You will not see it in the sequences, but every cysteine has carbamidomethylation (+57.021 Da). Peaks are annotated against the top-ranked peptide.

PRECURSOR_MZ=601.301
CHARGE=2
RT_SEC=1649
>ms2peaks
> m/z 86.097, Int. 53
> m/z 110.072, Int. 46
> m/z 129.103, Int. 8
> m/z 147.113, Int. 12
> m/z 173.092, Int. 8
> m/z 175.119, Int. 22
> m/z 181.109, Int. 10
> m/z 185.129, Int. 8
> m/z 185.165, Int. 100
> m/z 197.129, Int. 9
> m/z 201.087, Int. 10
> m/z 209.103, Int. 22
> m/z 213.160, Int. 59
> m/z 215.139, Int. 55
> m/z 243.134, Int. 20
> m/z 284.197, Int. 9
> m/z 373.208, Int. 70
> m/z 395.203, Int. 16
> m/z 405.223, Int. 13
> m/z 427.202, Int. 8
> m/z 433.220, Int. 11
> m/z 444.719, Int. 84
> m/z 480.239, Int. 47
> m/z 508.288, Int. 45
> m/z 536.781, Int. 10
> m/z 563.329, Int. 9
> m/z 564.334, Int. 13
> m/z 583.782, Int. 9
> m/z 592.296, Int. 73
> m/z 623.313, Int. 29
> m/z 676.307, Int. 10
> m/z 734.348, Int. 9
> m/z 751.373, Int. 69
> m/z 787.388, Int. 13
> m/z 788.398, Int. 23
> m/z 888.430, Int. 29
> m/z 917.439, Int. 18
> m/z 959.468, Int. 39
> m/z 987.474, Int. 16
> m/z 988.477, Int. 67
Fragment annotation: y1+ 175.12, y3+ 395.20, y4+ 508.29, y5+ 623.31, y6+ 751.37, y7+ 888.43, y7++ 444.72, y8+ 959.47, y8++ 480.24, y9++ 536.78, b2+ 243.13, y6-NH3+ 734.35, b4-H2O+ 433.22, b6-H2O+ 676.31, a2+ 215.14, p-H2O++ 592.30, int. AH-CO 181.11, int. IA 185.13, int. AH 209.10, Imm-L/I 86.10, Imm-H 110.07
Peptide call: EIAHQDIGYR (0.99)
Calculated mass: 1200.5887 Da; Cleavages seen: 8 of 9; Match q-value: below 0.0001; Neutral mass: 1200.587 Da; Residues the ladder does not order: G8-Y9

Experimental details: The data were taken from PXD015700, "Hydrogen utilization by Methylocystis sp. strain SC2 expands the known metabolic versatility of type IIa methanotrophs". This sample is of Methylocystis hydrogenophila origin. Sample conditions: strain: SC2; material: cells. Peptides were generated by digestion with trypsin. Measured on Q Exactive.